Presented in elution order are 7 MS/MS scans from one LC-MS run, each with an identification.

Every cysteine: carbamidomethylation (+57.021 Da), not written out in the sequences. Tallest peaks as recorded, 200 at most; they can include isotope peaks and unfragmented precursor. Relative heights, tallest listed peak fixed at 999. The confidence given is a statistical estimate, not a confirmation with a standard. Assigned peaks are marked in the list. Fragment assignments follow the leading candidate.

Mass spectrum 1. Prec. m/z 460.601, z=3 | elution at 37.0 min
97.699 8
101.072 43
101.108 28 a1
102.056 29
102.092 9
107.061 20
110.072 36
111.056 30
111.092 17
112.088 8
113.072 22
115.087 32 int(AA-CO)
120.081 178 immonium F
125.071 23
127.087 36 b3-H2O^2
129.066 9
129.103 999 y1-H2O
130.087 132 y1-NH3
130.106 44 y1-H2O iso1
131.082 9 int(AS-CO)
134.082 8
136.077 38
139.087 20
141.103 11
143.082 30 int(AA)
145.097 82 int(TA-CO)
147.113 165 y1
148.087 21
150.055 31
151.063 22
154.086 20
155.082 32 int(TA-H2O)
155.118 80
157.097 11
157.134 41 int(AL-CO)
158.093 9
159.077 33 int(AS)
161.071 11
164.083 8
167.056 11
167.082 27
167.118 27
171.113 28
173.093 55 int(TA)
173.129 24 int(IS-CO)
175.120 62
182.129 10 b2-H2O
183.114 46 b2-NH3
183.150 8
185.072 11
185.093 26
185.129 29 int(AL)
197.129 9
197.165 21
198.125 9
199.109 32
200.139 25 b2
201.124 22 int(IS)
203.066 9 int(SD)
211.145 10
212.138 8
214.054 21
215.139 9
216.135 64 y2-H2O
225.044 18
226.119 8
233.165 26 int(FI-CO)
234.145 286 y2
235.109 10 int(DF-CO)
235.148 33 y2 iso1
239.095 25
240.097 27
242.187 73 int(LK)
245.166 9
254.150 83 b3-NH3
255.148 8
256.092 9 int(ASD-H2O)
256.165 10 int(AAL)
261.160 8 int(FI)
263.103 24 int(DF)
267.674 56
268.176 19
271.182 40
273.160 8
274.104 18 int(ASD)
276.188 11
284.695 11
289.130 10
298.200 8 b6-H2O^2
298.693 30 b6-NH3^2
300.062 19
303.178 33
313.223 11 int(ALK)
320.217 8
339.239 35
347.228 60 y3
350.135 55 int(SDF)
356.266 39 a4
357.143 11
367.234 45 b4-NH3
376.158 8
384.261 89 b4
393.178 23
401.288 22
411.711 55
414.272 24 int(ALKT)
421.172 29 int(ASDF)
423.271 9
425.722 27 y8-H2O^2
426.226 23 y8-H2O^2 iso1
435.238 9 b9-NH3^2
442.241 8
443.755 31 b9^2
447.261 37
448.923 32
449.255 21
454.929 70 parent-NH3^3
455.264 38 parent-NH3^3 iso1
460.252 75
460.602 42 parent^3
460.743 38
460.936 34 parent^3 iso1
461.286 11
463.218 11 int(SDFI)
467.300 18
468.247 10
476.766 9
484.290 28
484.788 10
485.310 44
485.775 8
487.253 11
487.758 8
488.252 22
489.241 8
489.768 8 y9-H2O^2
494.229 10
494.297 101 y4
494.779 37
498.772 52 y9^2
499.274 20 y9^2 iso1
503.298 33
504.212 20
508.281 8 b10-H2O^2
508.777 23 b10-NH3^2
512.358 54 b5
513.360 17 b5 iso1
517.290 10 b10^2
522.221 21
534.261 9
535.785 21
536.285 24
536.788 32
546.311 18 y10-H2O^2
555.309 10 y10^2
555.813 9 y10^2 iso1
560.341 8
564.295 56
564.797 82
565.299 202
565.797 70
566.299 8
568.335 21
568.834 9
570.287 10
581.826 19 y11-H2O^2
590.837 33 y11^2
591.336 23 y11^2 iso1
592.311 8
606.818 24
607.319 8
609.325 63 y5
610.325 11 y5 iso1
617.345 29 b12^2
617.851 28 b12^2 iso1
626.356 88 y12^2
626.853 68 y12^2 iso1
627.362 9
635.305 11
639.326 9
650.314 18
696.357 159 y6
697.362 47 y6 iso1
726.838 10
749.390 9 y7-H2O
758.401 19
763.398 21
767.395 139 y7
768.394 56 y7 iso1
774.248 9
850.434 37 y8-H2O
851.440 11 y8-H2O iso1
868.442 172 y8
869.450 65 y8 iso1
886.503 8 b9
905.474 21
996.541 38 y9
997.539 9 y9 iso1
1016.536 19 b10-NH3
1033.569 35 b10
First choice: KAALKTASDFISK
Confidence: 0.99

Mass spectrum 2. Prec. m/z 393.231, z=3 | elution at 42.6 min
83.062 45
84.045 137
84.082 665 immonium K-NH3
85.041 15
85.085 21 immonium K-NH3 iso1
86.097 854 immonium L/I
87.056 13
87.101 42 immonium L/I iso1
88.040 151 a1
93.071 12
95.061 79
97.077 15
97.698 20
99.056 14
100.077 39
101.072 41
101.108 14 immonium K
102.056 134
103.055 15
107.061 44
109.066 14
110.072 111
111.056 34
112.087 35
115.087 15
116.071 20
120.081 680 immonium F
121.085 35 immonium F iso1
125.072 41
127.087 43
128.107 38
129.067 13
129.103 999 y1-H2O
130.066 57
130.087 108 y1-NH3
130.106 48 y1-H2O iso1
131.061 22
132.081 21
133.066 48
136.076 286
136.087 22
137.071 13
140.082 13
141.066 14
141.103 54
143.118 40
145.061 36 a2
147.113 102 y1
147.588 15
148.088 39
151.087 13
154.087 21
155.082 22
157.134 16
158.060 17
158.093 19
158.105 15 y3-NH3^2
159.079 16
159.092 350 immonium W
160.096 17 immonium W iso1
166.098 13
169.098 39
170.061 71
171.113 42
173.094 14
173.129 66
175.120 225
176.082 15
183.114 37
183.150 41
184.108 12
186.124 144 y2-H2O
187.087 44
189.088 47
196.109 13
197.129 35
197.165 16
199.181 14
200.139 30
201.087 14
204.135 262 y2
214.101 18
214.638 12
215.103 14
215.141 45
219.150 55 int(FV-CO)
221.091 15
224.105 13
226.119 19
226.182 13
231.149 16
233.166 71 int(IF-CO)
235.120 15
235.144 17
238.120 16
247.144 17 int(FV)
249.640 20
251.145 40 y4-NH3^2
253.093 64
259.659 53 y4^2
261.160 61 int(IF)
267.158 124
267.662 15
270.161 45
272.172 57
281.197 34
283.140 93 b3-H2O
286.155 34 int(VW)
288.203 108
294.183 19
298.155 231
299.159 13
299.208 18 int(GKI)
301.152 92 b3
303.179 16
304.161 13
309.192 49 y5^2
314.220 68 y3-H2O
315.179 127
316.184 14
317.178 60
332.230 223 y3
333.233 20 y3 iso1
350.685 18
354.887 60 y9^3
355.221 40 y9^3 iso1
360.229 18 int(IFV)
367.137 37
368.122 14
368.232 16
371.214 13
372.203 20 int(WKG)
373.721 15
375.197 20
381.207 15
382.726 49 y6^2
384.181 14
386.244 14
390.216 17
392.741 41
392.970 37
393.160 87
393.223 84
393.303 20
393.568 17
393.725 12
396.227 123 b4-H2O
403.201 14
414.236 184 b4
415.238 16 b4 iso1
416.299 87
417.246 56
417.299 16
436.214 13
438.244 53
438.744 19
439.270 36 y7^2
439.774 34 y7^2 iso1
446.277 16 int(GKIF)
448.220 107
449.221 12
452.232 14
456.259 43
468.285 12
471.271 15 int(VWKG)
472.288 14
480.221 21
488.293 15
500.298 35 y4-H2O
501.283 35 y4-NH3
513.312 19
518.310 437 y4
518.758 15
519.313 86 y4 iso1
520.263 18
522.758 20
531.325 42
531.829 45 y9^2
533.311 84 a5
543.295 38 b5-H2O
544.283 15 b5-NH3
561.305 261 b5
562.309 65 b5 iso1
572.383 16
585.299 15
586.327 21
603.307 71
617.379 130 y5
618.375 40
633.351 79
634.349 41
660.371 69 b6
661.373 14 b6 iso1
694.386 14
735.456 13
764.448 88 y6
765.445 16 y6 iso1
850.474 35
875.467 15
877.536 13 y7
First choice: DGKIFVWKGK
Confidence: 0.99

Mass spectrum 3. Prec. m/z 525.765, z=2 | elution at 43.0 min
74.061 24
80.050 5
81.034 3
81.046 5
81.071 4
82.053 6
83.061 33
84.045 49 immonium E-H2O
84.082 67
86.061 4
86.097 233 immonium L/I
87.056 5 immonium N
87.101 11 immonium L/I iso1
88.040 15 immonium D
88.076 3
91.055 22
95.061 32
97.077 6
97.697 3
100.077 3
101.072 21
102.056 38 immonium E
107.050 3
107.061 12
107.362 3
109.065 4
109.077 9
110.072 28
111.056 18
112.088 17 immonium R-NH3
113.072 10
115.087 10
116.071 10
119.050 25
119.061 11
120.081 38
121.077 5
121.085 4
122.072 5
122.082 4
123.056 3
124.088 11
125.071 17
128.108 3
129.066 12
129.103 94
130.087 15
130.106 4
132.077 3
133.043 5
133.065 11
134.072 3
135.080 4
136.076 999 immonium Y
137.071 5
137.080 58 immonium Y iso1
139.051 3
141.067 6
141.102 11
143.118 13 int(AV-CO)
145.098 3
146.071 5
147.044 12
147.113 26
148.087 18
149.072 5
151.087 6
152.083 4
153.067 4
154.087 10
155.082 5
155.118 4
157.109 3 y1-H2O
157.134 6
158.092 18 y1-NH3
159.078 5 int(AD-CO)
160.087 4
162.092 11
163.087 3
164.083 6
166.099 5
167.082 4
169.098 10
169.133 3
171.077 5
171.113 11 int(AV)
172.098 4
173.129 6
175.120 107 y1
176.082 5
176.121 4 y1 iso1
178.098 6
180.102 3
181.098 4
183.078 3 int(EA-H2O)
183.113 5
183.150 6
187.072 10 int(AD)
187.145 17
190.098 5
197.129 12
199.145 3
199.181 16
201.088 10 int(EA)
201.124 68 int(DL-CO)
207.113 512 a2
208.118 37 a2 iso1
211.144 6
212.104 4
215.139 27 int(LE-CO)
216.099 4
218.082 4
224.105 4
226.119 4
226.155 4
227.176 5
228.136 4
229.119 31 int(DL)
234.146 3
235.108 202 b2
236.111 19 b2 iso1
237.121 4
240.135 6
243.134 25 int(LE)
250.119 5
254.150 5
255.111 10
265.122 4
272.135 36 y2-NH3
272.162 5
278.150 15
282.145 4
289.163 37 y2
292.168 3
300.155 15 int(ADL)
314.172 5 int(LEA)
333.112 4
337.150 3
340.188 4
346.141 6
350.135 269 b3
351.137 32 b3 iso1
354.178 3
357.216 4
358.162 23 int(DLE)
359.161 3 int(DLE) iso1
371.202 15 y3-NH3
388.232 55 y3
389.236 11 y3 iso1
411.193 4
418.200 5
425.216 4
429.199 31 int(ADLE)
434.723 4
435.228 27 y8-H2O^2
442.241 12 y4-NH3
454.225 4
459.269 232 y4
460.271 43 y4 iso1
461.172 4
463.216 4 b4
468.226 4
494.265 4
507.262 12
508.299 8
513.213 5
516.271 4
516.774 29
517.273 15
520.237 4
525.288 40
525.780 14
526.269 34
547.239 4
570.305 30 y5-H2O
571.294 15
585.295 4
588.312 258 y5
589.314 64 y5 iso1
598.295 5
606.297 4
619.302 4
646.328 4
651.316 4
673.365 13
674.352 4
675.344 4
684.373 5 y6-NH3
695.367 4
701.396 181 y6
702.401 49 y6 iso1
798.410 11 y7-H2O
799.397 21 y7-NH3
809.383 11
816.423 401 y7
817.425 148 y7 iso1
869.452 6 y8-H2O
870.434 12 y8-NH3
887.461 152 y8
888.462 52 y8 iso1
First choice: YADLEAVNR
Confidence: 0.99

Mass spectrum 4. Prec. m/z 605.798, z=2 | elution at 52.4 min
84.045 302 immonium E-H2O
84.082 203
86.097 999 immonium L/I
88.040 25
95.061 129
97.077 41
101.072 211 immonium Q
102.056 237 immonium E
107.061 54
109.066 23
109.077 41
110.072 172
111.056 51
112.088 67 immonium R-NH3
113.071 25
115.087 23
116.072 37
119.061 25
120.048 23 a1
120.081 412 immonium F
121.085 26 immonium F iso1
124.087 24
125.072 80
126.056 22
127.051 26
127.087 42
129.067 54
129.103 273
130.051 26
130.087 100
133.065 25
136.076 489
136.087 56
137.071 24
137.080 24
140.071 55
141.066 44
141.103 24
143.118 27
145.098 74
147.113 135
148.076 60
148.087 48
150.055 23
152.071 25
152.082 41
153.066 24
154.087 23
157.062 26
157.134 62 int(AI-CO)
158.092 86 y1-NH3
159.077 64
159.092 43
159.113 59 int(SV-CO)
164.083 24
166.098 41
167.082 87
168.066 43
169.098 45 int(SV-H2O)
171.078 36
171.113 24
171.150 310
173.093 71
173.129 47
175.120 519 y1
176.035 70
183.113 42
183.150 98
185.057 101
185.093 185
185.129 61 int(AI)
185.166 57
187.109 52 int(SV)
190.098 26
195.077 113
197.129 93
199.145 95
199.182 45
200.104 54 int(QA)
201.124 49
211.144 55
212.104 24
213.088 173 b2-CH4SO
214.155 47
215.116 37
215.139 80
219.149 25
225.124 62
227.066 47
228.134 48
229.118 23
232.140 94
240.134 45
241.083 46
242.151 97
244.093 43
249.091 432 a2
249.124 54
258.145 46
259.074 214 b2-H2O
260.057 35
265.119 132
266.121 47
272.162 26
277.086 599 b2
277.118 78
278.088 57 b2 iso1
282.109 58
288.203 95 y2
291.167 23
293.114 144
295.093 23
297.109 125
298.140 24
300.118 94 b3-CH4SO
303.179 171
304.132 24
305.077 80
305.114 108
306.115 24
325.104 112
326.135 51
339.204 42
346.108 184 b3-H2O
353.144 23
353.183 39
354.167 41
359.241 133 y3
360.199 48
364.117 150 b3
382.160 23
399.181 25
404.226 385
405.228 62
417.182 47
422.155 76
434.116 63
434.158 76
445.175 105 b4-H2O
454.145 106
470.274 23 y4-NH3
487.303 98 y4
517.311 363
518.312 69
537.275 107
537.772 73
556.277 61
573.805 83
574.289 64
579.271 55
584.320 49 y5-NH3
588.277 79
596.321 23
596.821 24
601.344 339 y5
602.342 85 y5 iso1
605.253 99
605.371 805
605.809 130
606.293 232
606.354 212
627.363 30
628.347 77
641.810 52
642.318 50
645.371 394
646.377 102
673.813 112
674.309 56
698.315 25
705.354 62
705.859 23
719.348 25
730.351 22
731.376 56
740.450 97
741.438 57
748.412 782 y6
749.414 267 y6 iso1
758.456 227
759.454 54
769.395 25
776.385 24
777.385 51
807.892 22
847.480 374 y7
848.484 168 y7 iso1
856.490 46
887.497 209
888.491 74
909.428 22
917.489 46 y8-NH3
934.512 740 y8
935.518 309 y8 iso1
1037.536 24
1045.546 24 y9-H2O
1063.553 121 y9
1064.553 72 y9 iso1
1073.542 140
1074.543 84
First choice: M(+15.99)ESVFNQAIR
Confidence: 0.99

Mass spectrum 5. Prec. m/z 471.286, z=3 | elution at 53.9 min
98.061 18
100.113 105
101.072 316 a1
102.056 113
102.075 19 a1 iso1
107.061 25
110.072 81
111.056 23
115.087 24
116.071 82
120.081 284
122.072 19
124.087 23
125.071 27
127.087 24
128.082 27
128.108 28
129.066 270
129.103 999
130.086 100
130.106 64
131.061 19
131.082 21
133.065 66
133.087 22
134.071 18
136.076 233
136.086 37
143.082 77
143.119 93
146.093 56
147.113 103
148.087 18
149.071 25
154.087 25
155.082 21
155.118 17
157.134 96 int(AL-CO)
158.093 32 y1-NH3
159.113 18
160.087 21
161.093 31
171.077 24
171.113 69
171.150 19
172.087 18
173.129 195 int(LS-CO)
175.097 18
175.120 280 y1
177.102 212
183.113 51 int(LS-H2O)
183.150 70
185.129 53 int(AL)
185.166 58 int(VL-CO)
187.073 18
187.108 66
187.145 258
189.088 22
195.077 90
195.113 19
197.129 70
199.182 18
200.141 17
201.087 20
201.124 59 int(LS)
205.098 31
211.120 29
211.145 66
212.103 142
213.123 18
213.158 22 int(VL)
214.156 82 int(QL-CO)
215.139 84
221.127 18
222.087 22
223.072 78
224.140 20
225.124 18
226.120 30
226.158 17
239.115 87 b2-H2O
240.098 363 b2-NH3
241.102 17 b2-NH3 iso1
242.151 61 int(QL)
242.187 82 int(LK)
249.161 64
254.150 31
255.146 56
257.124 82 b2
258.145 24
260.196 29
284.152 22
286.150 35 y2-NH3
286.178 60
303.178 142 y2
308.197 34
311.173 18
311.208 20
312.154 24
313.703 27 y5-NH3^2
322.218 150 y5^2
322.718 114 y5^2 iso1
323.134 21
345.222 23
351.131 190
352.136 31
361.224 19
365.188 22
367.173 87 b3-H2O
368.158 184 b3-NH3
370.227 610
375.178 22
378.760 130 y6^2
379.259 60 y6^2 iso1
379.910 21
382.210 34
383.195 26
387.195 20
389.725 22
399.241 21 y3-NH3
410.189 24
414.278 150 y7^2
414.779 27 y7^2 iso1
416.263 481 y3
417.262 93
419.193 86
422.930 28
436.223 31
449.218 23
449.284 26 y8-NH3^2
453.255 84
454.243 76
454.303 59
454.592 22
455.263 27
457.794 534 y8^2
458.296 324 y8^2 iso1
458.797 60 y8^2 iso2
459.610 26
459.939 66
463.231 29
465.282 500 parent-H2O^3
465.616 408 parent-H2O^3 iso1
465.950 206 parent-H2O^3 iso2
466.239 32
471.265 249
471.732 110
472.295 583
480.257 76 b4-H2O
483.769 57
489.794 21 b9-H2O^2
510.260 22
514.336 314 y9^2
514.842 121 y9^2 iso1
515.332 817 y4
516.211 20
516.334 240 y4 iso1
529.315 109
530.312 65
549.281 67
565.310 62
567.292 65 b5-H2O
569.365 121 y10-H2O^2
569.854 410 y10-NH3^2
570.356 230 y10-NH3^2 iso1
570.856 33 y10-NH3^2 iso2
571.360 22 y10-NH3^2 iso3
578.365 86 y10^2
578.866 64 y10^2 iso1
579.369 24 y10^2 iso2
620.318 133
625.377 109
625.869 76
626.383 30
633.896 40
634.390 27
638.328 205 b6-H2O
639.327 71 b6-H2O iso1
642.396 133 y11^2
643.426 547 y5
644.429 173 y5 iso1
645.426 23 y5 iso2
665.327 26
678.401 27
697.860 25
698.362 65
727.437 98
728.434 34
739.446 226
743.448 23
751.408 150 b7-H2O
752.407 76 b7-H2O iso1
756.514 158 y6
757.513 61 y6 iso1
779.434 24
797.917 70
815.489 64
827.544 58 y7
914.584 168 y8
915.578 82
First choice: QQQLSALKVLQR
Confidence: 0.99

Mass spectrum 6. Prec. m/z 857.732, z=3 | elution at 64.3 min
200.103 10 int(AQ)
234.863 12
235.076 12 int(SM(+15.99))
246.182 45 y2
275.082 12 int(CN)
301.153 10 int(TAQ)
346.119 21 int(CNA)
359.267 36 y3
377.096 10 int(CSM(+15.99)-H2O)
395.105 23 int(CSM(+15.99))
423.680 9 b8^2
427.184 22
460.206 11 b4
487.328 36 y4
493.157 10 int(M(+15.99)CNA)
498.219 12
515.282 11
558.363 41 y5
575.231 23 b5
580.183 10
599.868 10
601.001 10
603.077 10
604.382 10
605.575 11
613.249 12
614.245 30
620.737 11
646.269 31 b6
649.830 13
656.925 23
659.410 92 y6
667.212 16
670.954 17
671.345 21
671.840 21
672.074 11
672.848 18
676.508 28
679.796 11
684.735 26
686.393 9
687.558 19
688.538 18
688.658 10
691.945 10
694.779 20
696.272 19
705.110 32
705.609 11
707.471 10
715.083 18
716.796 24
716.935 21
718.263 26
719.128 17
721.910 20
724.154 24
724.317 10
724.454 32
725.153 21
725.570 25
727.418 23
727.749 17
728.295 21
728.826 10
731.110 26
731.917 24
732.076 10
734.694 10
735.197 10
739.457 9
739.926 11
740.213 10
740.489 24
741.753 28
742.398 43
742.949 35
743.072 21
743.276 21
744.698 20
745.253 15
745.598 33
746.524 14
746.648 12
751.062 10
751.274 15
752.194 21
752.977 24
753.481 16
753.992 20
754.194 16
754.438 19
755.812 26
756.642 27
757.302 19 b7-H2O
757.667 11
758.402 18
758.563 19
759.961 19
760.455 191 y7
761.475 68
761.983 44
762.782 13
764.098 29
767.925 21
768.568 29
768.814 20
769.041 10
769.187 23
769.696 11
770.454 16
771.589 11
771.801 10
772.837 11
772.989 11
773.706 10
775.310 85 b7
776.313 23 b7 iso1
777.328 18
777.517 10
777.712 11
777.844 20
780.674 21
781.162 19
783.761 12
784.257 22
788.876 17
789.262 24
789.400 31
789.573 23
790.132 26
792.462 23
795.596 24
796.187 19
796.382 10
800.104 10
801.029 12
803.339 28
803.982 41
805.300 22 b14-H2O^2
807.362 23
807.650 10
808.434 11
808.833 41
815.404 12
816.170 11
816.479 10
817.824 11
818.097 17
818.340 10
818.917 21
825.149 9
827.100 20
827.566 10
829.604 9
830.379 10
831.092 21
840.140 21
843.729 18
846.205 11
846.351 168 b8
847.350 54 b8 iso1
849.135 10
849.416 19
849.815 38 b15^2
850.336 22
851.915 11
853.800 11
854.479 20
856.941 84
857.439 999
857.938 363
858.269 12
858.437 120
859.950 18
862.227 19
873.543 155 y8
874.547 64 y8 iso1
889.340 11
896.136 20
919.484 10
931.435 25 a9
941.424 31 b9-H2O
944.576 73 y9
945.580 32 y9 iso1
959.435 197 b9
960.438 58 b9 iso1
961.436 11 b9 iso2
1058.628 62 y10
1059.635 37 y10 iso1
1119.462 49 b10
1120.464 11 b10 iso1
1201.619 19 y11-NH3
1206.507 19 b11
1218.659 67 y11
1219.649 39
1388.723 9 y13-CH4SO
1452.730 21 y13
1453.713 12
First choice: KTDDDAEAICSM(+15.99)CNALTTAQIVK
Confidence: 0.99

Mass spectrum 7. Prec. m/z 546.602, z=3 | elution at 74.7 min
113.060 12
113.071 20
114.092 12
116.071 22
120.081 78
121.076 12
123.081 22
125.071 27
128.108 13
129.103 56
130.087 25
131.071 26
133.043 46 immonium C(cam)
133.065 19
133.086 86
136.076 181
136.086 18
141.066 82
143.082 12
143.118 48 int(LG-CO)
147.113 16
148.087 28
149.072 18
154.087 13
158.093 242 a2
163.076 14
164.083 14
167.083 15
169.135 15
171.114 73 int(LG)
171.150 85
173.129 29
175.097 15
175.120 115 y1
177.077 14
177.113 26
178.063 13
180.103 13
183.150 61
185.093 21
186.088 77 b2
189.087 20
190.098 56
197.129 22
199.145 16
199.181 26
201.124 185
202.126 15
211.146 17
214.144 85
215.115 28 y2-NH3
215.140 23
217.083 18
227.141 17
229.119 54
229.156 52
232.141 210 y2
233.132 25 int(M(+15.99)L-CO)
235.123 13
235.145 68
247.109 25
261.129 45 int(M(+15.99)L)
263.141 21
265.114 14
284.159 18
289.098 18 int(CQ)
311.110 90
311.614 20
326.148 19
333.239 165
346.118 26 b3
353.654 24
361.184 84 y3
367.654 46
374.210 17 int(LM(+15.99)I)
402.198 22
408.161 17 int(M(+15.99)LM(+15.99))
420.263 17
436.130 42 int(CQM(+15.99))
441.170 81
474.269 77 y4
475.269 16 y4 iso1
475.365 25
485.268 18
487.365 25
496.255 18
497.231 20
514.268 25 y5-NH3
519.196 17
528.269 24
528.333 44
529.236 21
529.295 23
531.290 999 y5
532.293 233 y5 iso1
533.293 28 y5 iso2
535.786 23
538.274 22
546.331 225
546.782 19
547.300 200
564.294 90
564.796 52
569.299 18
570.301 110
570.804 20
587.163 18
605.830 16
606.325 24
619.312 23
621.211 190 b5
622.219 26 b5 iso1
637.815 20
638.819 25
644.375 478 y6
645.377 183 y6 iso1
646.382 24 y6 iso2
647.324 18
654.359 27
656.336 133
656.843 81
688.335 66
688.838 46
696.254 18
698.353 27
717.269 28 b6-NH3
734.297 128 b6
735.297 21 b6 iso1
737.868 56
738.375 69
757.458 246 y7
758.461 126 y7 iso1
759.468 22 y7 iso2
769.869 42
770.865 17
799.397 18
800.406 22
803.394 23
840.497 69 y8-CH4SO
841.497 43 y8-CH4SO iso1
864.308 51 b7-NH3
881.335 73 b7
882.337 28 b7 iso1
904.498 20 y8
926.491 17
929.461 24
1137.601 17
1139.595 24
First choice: NACQM(+15.99)LM(+15.99)ILGLEGR
Confidence: 0.99

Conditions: Species in the dataset: Homo sapiens and Mus musculus. Experimental condition: material: cortex; genotype: wild type; treatment: immunoprecipitation with anti-CUL3; time: adult; extract: immunoprecipitate. The peptides come from proteins digested with trypsin. Spectra were acquired by HCD fragmentation; the instrument was Q Exactive.